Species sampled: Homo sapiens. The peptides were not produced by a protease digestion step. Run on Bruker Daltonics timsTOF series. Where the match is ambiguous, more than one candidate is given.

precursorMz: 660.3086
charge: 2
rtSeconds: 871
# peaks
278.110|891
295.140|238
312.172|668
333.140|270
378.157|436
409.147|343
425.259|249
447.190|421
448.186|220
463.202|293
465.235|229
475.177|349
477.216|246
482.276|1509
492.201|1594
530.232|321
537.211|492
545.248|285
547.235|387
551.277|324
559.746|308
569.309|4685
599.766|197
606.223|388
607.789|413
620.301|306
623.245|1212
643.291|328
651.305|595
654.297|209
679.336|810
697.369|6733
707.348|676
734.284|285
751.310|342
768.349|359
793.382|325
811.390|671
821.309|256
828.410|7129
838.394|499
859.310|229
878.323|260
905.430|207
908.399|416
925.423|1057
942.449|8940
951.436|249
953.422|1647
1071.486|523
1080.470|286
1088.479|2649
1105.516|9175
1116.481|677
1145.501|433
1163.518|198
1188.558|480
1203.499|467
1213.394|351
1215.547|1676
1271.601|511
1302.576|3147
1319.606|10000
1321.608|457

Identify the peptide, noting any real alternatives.
DVYNMQSGIHR (almost certain)

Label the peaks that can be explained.
278.11 -> int. YN, 312.17 -> y2, 378.16 -> b3, 409.15 -> int. YNM, 425.26 -> y3, 475.18 -> b4-NH3, 482.28 -> y4, 492.20 -> b4, 537.21 -> int. YNMQ, 569.31 -> y5, 606.22 -> b5-NH3, 623.25 -> b5, 651.31 -> p-H2O^2+, 697.37 -> y6, 734.28 -> b6-NH3, 751.31 -> b6, 811.39 -> y7-NH3, 821.31 -> b7-NH3, 828.41 -> y7, 878.32 -> b8-NH3, 925.42 -> y8-NH3, 942.45 -> y8, 1088.48 -> y9-NH3, 1105.52 -> y9, 1145.50 -> b10, 1319.61 -> p